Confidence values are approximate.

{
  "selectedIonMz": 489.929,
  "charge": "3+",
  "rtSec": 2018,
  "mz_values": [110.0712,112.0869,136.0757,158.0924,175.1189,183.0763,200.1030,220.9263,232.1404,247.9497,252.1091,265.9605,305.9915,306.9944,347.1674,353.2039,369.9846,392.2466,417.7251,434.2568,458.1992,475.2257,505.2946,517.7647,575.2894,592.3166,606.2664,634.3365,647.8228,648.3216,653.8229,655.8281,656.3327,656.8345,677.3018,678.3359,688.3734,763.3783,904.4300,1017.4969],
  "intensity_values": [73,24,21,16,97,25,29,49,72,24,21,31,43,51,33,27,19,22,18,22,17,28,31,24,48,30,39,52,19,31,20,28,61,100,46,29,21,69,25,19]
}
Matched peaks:
y1 +R: 175.1189
y5: 592.3166
y6 2+ +I: 353.2039
y7 2+ +E: 417.7251
y9 2+ +AE: 517.7647
b1 +(+304.21)-E: 434.2568
b2 +A: 505.2946
b3 +E: 634.3365
b4 +E: 763.3783
y1-NH3: 158.0924
y5-NH3: 575.2894
y6-NH3: 688.3734
y9-NH3: 1017.4969
Imm-R-NH3: 112.0869
Shortlist: {"(+304.21)-EAEEISSSRR": "99%"}
Modifications: a TMTpro tag on the N-terminus
Molecular formula: C53[13C]7H103N17[15N]2O23
Theoretical neutral mass: 1466.7650 Da
Bonds covered: 6 of 9
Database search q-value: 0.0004
From protein: Conserved oligomeric Golgi complex subunit 8 (Cog8, Q9JJA2)
Location: 137-146
Measured neutral mass: 1466.765 Da
Stretches of unproven order: S6-R9

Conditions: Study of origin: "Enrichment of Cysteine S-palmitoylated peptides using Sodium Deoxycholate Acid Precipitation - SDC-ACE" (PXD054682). Organisms in this study: Acyrthosiphon pisum and Mus musculus. Conditions of this sample: material: tissue membrane protein fraction (pooled TMT mix of six tissues); tmt channels: kidney, heart, brain, liver, brown adipose tissue, white adipose tissue (2 replicates each), tissue mixture; extract: SDC-ACE enriched de-palmitoylated peptides; method: TMTpro labelling, high pH RP fractionation, Orbitrap Exploris 480, HCD; fraction: high pH fraction 04. Peptides were generated by digestion with trypsin. The peptide ions were fragmented by HCD.